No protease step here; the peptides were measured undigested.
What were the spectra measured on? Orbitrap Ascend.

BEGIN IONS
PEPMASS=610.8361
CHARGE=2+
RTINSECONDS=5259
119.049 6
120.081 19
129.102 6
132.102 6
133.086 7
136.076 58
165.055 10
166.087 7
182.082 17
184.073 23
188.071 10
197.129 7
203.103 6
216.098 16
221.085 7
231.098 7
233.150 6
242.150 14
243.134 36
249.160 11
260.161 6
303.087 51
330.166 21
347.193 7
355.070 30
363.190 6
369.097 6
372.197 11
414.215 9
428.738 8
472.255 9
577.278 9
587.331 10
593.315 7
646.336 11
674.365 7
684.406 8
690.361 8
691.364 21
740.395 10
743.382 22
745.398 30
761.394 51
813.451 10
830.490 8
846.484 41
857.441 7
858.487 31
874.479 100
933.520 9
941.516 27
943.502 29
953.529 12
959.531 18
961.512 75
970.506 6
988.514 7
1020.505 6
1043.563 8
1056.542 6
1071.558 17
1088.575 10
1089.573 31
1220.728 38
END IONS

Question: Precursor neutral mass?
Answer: In daltons, 1219.658, from (m/z − 1.00728) × 2.

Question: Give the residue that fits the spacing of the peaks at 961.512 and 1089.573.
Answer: The gap equals 128.061 and corresponds to glutamine (Q), which has a residue mass of 128.059.

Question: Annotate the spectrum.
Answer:
874.479 → b8+
961.512 → b9+
761.394 → b7+
846.484 → a8+
243.134 → y2-NH3+
1089.573 → b10+
943.502 → b9-H2O+
743.382 → b7-H2O+
330.166 → y3-NH3+
120.081 → immonium F
1071.558 → b10-H2O+
216.098 → internal SQ
242.150 → y2-H2O+
372.197 → b7-H2O++
587.331 → b5+
472.255 → b9-H2O++
933.520 → a9+
428.738 → b8-H2O++
347.193 → y3+
674.365 → b6+
132.102 → y1+
260.161 → y2+

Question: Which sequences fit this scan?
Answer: RPFSVSSISQL, 0.99

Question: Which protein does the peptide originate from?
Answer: Hemicentin-1 (HMCN1, Q96RW7), residues 837 to 847.